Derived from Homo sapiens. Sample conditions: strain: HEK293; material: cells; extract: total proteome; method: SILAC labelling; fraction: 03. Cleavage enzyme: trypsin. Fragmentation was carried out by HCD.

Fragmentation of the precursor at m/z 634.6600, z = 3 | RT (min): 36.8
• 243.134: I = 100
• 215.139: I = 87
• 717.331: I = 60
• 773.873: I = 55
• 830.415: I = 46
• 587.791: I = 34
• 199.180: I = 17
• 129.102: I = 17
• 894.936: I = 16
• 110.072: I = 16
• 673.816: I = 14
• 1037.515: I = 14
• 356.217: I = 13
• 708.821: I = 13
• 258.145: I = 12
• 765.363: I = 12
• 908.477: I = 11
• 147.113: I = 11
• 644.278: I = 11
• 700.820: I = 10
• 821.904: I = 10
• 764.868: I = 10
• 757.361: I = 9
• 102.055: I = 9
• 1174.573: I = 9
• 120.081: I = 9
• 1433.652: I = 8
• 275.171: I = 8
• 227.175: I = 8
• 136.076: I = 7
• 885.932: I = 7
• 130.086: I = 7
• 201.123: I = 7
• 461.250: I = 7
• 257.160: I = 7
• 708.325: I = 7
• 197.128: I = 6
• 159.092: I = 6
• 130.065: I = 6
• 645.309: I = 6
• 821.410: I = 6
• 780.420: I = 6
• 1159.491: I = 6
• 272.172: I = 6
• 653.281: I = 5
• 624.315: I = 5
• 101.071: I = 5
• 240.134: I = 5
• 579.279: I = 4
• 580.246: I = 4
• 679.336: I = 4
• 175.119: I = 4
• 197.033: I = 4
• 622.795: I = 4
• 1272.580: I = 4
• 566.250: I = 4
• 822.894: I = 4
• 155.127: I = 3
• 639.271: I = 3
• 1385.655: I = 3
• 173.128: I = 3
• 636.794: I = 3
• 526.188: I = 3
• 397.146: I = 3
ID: LEILSGDHEQRYWQK [90%]
Modified residues: none
Theoretical neutral mass: 1900.9432 Da
Precursor error: +7.9 ppm
Share of listed intensity explained: 86%
Protein match: La-related protein 7 (LARP7, Q4G0J3)
Position in protein: 521-535
Taxon: Homo sapiens
Residues whose order the peaks leave open: none
Fragment annotation:
• 243.134: I = 100 [b2+]
• 215.139: I = 87 [a2+]
• 717.331: I = 60 [y11++]
• 773.873: I = 55 [y12++]
• 830.415: I = 46 [y13++]
• 587.791: I = 34 [y8++]
• 199.180: I = 17 [internal-IL-CO]
• 129.102: I = 17 [y1-H2O+]
• 894.936: I = 16 [y14++]
• 110.072: I = 16 [Imm-H]
• 673.816: I = 14 [y10++]
• 1037.515: I = 14 [y7+]
• 356.217: I = 13 [b3+]
• 708.821: I = 13 [y11-NH3++]
• 258.145: I = 12 [y2-NH3+]
• 765.363: I = 12 [y12-NH3++]
• 908.477: I = 11 [y6+]
• 147.113: I = 11 [y1+]
• 644.278: I = 11 [?]
• 700.820: I = 10 [?]
• 821.904: I = 10 [y13-NH3++]
• 764.868: I = 10 [y12-H2O++]
• 757.361: I = 9 [?]
• 102.055: I = 9 [Imm-E]
• 1174.573: I = 9 [y8+]
• 120.081: I = 9 [?]
• 1433.652: I = 8 [y11+]
• 275.171: I = 8 [y2+]
• 227.175: I = 8 [internal-IL]
• 136.076: I = 7 [Imm-Y]
• 885.932: I = 7 [y14-H2O++]
• 130.086: I = 7 [y1-NH3+]
• 201.123: I = 7 [internal-LS]
• 461.250: I = 7 [y3+]
• 257.160: I = 7 [y2-H2O+]
• 708.325: I = 7 [y11-H2O++]
• 197.128: I = 6 [?]
• 159.092: I = 6 [Imm-W]
• 130.065: I = 6 [?]
• 645.309: I = 6 [y9++]
• 821.410: I = 6 [y13-H2O++]
• 780.420: I = 6 [y5+]
• 1159.491: I = 6 [?]
• 272.172: I = 6 [?]
• 653.281: I = 5 [?]
• 624.315: I = 5 [y4+]
• 101.071: I = 5 [Imm-Q]
• 240.134: I = 5 [?]
• 579.279: I = 4 [y8-NH3++]
• 580.246: I = 4 [?]
• 679.336: I = 4 [?]
• 175.119: I = 4 [?]
• 197.033: I = 4 [?]
• 622.795: I = 4 [?]
• 1272.580: I = 4 [y9-NH3+]
• 566.250: I = 4 [?]
• 822.894: I = 4 [?]
• 155.127: I = 3 [?]
• 639.271: I = 3 [?]
• 1385.655: I = 3 [?]
• 173.128: I = 3 [internal-LS-CO]
• 636.794: I = 3 [y9-NH3++]
• 526.188: I = 3 [?]
• 397.146: I = 3 [internal-SGDH]